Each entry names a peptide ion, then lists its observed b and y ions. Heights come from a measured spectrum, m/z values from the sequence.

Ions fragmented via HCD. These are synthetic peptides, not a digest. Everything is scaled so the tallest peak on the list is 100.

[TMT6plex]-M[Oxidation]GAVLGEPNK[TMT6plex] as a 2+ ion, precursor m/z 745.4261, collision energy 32
(376.276,20) (y1)
(377.206,20) (b1)
(505.264,10) (b3)
(587.371,100) (y3)
(604.333,20) (b4)
(717.417,20) (b5)
(773.435,40) (y5)
(774.438,20) (b6)
(886.520,20) (y6)
(903.481,20) (b7)
(1113.646,10) (y9)

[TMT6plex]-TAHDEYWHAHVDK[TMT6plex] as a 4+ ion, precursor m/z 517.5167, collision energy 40
(270.161,37) (b3 2+)
(327.674,65) (b4 2+)
(331.218,31) (b1)
(364.219,22) (y4 2+)
(376.276,87) (y1)
(392.195,49) (b5 2+)
(399.737,5) (y5 2+)
(402.255,100) (b2)
(468.267,14) (y6 2+)
(473.727,18) (b6 2+)
(491.303,82) (y2)
(539.314,14) (b3)
(561.306,4) (y7 2+)
(566.767,4) (b7 2+)
(590.371,68) (y3)
(635.296,11) (b8 2+)
(642.838,5) (y8 2+)
(654.341,24) (b4)
(670.815,5) (b9 2+)
(707.359,3) (y9 2+)
(727.430,38) (y4)
(764.873,4) (y10 2+)
(783.383,18) (b5)
(798.467,29) (y5)
(935.526,6) (y6)
(946.447,21) (b6)
(1132.526,17) (b7)

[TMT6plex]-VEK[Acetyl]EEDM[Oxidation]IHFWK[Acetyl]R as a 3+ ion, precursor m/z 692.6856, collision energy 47
(175.119,90) (y1)
(314.697,10) (b3 2+)
(329.239,62) (b1)
(345.224,31) (y2)
(379.218,3) (b4 2+)
(408.219,19) (y5 2+)
(458.281,93) (b2)
(531.304,61) (y3)
(628.387,76) (b3)
(678.372,100) (y4)
(757.429,52) (b4)
(815.431,46) (y5)
(886.472,16) (b5)
(928.515,6) (y6)
(1001.499,72) (b6)
(1148.534,2) (b7)

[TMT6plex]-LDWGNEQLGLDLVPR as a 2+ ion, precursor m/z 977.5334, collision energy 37
(175.119,13) (y1)
(272.172,37) (y2)
(343.254,27) (b1)
(371.240,10) (y3)
(458.281,100) (b2)
(484.324,99) (y4)
(599.351,8) (y5)
(644.361,14) (b3)
(701.382,12) (b4)
(712.435,2) (y6)
(769.457,13) (y7)
(815.425,15) (b5)
(882.541,9) (y8)
(944.468,19) (b6)
(1010.599,12) (y9)
(1072.526,27) (b7)
(1139.642,7) (y10)
(1185.610,11) (b8)
(1242.632,9) (b9)
(1253.685,5) (y11)
(1310.706,20) (y12)
(1355.716,3) (b10)
(1470.743,27) (b11)
(1496.786,47) (y13)
(1583.827,6) (b12)
(1611.812,16) (y14)
(1682.895,3) (b13)

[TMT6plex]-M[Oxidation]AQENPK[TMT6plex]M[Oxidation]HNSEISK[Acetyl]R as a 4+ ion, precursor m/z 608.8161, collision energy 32
(175.119,18) (y1)
(377.206,11) (b1)
(432.257,38) (y3)
(448.243,20) (b2)
(506.762,20) (y8 2+)
(519.935,19) (b9 3+)
(538.626,45) (y11 3+)
(545.341,36) (y4)
(557.950,62) (b10 3+)
(576.301,24) (b3)
(580.280,29) (y9 2+)
(586.960,19) (b11 3+)
(629.975,28) (b12 3+)
(637.352,36) (b7 2+)
(674.383,49) (y5)
(705.344,34) (b4)
(710.870,24) (b8 2+)
(761.415,100) (y6)
(807.435,22) (y11 2+)
(819.387,40) (b5)
(875.458,75) (y7)
(1012.517,13) (y8)

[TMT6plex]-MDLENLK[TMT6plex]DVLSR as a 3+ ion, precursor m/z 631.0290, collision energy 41
(175.119,44) (y1)
(262.151,10) (y2)
(361.211,11) (b1)
(375.235,8) (y3)
(473.798,3) (y6 2+)
(474.303,81) (y4)
(476.238,62) (b2)
(530.340,5) (y7 2+)
(587.361,14) (y8 2+)
(589.330,36) (y5)
(651.878,18) (b7 2+)
(708.425,32) (y10 2+)
(709.392,100) (b8 2+)
(718.364,24) (b4)
(758.926,19) (b9 2+)
(765.938,11) (y11 2+)
(815.468,6) (b10 2+)
(832.407,23) (b5)
(858.984,19) (b11 2+)
(945.491,8) (b6)
(946.588,5) (y6)
(1059.672,1) (y7)
(1173.715,3) (y8)
(1302.758,2) (y9)
(1530.869,1) (y11)

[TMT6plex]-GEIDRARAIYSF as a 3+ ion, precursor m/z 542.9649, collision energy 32
(166.086,72) (y1)
(253.118,54) (y2)
(287.192,3) (b1)
(400.727,15) (b5 2+)
(416.182,4) (y3)
(416.234,37) (b2)
(492.275,100) (y8 2+)
(514.296,6) (b7 2+)
(529.318,12) (b3)
(549.815,6) (b8 2+)
(606.330,33) (y10 2+)
(644.345,79) (b4)
(687.888,9) (b10 2+)
(731.404,4) (b11 2+)
(827.441,18) (y7)